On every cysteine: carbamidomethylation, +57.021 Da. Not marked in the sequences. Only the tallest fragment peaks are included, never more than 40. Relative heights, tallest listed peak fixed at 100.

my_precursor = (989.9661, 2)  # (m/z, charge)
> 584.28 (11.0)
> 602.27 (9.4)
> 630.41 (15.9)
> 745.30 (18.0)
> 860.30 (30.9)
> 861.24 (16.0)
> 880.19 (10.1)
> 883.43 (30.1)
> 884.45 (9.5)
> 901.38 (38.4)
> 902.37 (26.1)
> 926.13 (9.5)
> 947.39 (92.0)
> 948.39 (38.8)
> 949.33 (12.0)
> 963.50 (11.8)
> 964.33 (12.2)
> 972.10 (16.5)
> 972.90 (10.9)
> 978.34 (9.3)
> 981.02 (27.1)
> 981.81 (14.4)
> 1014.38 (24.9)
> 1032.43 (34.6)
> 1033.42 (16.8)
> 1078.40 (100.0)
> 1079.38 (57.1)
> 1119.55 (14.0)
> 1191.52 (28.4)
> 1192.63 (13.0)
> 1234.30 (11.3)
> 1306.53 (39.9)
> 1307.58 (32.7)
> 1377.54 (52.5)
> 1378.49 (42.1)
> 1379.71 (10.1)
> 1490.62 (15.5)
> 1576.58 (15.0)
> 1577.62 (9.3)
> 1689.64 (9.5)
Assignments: 1078.40 y9, 947.39 y8, 1079.38 y9 M+1, 1377.54 y12, 1378.49 y12 M+1, 1306.53 y11, 948.39 y8 M+1, 901.38 b9, 1032.43 b10, 1307.58 y11 M+1, 860.30 y7, 883.43 b9-H2O, 1191.52 y10, 981.02 p-H2O²⁺, 902.37 b9 M+1, 1014.38 b10-H2O, 745.30 y6, 1033.42 b10 M+1, 861.24 y7 M+1, 630.41 y5, 1490.62 y13, 1576.58 b15, 1119.55 b11, 1192.63 y10 M+1, 584.28 b6-H2O, 884.45 b9-H2O M+1, 1689.64 b16, 926.13 y16²⁺, 602.27 b6, 1577.62 b15 M+1
Peptide: GAMQTLADIMSDDNLLDR
ID confidence: 99%
Molecular formula: C80H135N23O31S2 | Monoisotopic mass: 1977.9136 Da | Precursor mass error: +2.1 ppm | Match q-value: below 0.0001 | Organism: Eubacterium limosum | Neutral mass: 1977.918 Da

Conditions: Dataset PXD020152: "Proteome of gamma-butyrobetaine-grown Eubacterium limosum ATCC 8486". This sample is of Eubacterium limosum origin. Conditions of this sample: strain: ATCC 8486; genome: CP019962.1; material: cells; treatment: gamma-butyrobetaine as growth substrate; dose: 50 mM; medium: defined anaerobic low salt medium. Peptides were generated by digestion with trypsin. Mass spectrometer used: Orbitrap Fusion. Fragments were measured at unit resolution, so match them within 0.5 m/z.